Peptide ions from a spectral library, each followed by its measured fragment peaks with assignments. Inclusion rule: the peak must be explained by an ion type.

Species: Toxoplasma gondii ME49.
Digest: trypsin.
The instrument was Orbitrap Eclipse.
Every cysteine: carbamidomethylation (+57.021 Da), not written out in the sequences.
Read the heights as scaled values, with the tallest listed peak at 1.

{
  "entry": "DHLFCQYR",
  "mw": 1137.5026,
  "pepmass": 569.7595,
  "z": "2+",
  "peaks": [[84.044, 0.05, "imm. Q-NH3"], [86.096, 0.05, "imm. L/I"], [101.071, 0.08, "imm. Q"], [110.071, 0.11, "imm. H"], [136.075, 0.04, "imm. Y"], [175.119, 0.11, "y1+"], [225.098, 0.22, "a2+"], [235.083, 0.12, "b2-H2O+"], [253.093, 0.94, "b2+"], [338.179, 0.04, "y2+"], [348.165, 0.06, "b3-H2O+"], [366.177, 0.27, "b3+"], [466.242, 0.05, "y3+"], [512.247, 0.12, "y7++"], [560.757, 0.09, "parent-H2O++"], [626.271, 0.22, "y4+"], [756.318, 0.05, "y5-NH3+"], [773.339, 0.97, "y5+"], [886.424, 1.00, "y6+"]]
}
Estimated probability: 0.99